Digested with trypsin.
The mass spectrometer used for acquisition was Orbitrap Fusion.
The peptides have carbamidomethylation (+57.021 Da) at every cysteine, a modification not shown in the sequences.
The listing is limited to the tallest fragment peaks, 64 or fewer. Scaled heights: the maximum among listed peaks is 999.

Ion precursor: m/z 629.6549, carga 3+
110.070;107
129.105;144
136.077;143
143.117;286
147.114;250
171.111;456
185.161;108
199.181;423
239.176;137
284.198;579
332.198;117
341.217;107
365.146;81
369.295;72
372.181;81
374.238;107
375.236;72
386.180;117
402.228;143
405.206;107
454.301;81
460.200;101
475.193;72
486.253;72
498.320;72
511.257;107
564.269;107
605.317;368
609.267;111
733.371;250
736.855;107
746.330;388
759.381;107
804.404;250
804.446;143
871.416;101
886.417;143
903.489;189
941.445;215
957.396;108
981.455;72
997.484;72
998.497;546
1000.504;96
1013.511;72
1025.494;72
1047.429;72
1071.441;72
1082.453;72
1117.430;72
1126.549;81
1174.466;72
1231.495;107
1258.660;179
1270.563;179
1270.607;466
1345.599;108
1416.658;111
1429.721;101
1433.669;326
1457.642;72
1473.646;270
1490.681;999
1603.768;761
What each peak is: 110.07 = immonium H, 136.08 = immonium Y, 143.12 = a2, 147.11 = y1, 171.11 = b2, 284.20 = b3, 365.15 = internal GYGS, 374.24 = y3, 454.30 = b5, 605.32 = y5, 733.37 = y6, 804.40 = y7, 941.45 = y8, 981.46 = y9-NH3, 998.50 = y9, 1126.55 = y10, 1270.61 = y12, 1416.66 = y13-NH3, 1433.67 = y13, 1473.65 = y14-NH3, 1490.68 = y14, 1603.77 = y15
ID: VAIIGYGSQGHAQACNLK (secure, 99%)
PTMs: only the fixed ones
Precursor error: -2.1 ppm
Bond coverage: 13 of 17
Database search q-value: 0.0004
Stretches of unproven order: V1-A2, G7-S8, A14-C15, N16-L17